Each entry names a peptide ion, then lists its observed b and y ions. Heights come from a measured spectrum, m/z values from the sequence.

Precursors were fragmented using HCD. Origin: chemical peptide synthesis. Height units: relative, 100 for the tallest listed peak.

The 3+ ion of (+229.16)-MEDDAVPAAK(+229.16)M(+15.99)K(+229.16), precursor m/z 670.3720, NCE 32
361.211 (24) (b(1))
376.276 (24) (y(1))
440.788 (7) (y(3)^2)
476.307 (9) (y(4)^2)
490.253 (18) (b(2))
523.311 (8) (y(2))
560.352 (93) (y(6)^2)
605.280 (49) (b(3))
609.886 (5) (y(7)^2)
645.404 (37) (y(8)^2)
702.918 (22) (y(9)^2)
720.307 (76) (b(4))
743.902 (28) (b(10)^2)
760.431 (12) (y(10)^2)
791.344 (59) (b(5))
817.420 (8) (b(11)^2)
824.953 (11) (y(11)^2)
890.413 (100) (b(6))
951.606 (4) (y(4))
1022.643 (5) (y(5))
1058.503 (7) (b(8))
1119.696 (22) (y(6))
1129.540 (5) (b(9))

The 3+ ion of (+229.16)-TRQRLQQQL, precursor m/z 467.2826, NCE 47
132.102 (54) (y(1))
244.163 (27) (b(2)^2)
308.192 (17) (b(3)^2)
331.218 (22) (b(1))
386.243 (22) (b(4)^2)
442.785 (100) (b(5)^2)
487.319 (17) (b(2))
506.814 (88) (b(6)^2)
570.844 (17) (b(7)^2)
615.378 (24) (b(3))

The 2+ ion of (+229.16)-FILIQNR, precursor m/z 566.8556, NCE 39
175.119 (54) (y(1))
289.162 (8) (y(2))
377.239 (50) (b(1))
417.220 (8) (y(3))
490.323 (58) (b(2))
530.305 (13) (y(4))
603.407 (100) (b(3))
643.389 (23) (y(5))
716.491 (38) (b(4))
756.473 (28) (y(6))
844.549 (12) (b(5))

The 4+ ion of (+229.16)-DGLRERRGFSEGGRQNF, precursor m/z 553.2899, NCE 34
166.086 (28) (y(1))
280.129 (8) (y(2))
336.206 (30) (b(4)^2)
345.197 (100) (b(1))
371.554 (12) (b(7)^3)
400.727 (20) (b(5)^2)
402.219 (10) (b(2))
470.904 (13) (y(12)^3)
511.609 (21) (b(11)^3)
515.303 (12) (b(3))
549.624 (27) (b(13)^3)
601.657 (15) (b(14)^3)
622.654 (79) (y(16)^3)
627.802 (15) (y(11)^2)
678.332 (41) (y(6))
705.853 (19) (y(12)^2)
807.374 (11) (y(7))
894.406 (13) (y(8))
1098.496 (8) (y(10))

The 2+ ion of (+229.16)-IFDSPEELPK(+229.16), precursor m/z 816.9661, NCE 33
343.254 (38) (b(1))
376.276 (10) (y(1))
473.328 (100) (y(2))
490.323 (13) (b(2))
586.413 (17) (y(3))
605.350 (76) (b(3))
692.382 (22) (b(4))
715.455 (8) (y(4))
844.498 (2) (y(5))
918.477 (6) (b(6))
941.551 (17) (y(6))
1028.583 (25) (y(7))
1047.520 (18) (b(7))
1143.609 (5) (y(8))
1160.604 (15) (b(8))
1290.678 (9) (y(9))

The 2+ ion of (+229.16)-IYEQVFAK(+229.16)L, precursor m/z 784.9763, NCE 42
343.254 (100) (b(1))
489.360 (45) (y(2))
506.318 (41) (b(2))
560.397 (39) (y(3))
635.360 (63) (b(3))
707.465 (43) (y(4))
719.429 (3) (b(8)^2)
763.419 (80) (b(4))
806.534 (19) (y(5))
862.487 (38) (b(5))
934.592 (8) (y(6))
1009.556 (22) (b(6))
1063.635 (8) (y(7))
1080.593 (12) (b(7))
1226.698 (12) (y(8))

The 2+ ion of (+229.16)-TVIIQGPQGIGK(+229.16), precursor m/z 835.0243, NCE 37
331.218 (48) (b(1))
376.276 (22) (y(1))
414.761 (2) (y(6)^2)
430.286 (87) (b(2))
433.297 (56) (y(2))
543.370 (100) (b(3))
546.381 (13) (y(3))
603.403 (31) (y(4))
656.454 (52) (b(4))
731.461 (5) (y(5))
784.513 (32) (b(5))
828.514 (34) (y(6))
841.534 (18) (b(6))
885.536 (62) (y(7))
1013.594 (22) (y(8))
1066.646 (5) (b(8))
1123.667 (7) (b(9))
1126.678 (21) (y(9))
1236.751 (4) (b(10))
1239.762 (10) (y(10))
1338.831 (4) (y(11))

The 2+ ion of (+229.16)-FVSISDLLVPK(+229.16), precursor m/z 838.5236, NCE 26
376.276 (2) (y(1))
377.239 (6) (b(1))
473.328 (100) (y(2))
476.307 (9) (b(2))
563.339 (4) (b(3))
572.397 (14) (y(3))
676.423 (9) (b(4))
685.481 (6) (y(4))
763.455 (4) (b(5))
798.565 (16) (y(5))
878.482 (20) (b(6))
913.592 (3) (y(6))
991.566 (9) (b(7))
1000.624 (8) (y(7))
1104.650 (16) (b(8))
1113.708 (2) (y(8))
1200.740 (5) (y(9))
1203.719 (57) (b(9))
1299.808 (3) (y(10))

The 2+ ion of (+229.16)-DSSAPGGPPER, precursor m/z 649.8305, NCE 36
175.119 (44) (y(1))
345.197 (33) (b(1))
355.185 (3) (y(7)^2)
432.229 (13) (b(2))
498.267 (14) (y(4))
519.261 (26) (b(3))
555.289 (6) (y(5))
590.298 (70) (b(4))
612.310 (4) (y(6))
687.351 (3) (b(5))
709.363 (54) (y(7))
744.373 (15) (b(6))
780.400 (16) (y(8))
801.394 (100) (b(7))
867.432 (21) (y(9))
898.447 (6) (b(8))
954.464 (90) (y(10))
1124.542 (27) (b(10))

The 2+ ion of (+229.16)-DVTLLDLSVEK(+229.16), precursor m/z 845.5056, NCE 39
345.197 (100) (b(1))
376.276 (79) (y(1))
444.266 (53) (b(2))
505.318 (49) (y(2))
545.313 (72) (b(3))
604.387 (23) (y(3))
658.397 (58) (b(4))
673.411 (2) (y(10)^2)
691.419 (36) (y(4))
771.481 (33) (b(5))
804.503 (70) (y(5))
886.508 (86) (b(6))
919.530 (32) (y(6))
999.592 (17) (b(7))
1032.614 (20) (y(7))
1086.624 (15) (b(8))
1145.698 (11) (y(8))
1185.693 (5) (b(9))
1246.746 (15) (y(9))
1314.735 (5) (b(10))
1345.814 (6) (y(10))

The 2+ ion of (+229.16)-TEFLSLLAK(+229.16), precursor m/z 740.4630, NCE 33
331.218 (39) (b(1))
376.276 (73) (y(1))
447.313 (90) (y(2))
460.260 (77) (b(2))
560.397 (77) (y(3))
607.329 (70) (b(3))
673.481 (40) (y(4))
720.413 (80) (b(4))
760.513 (100) (y(5))
807.445 (70) (b(5))
873.597 (43) (y(6))
920.529 (59) (b(6))
1020.665 (47) (y(7))
1033.613 (73) (b(7))
1104.650 (44) (b(8))
1149.708 (34) (y(8))

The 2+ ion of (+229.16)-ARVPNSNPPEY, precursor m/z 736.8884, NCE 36
182.081 (2) (y(1))
301.207 (3) (b(1))
311.124 (3) (y(2))
384.240 (4) (b(5)^2)
408.177 (42) (y(3))
427.756 (10) (b(6)^2)
457.308 (16) (b(2))
484.777 (69) (b(7)^2)
505.229 (100) (y(4))
533.304 (52) (b(8)^2)
556.377 (6) (b(3))
581.830 (6) (b(9)^2)
646.351 (14) (b(10)^2)
653.430 (1) (b(4))
767.473 (6) (b(5))
854.505 (11) (b(6))
917.400 (1) (y(8))
968.547 (85) (b(7))
1065.600 (1) (b(8))
1172.569 (1) (y(10))

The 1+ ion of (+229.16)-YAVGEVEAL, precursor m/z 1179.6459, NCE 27
393.234 (28) (b(1))
464.271 (48) (b(2))
563.339 (83) (b(3))
617.314 (2) (y(6))
620.361 (19) (b(4))
716.383 (3) (y(7))
749.403 (87) (b(5))
787.420 (5) (y(8))
848.472 (84) (b(6))
977.514 (100) (b(7))
1048.551 (77) (b(8))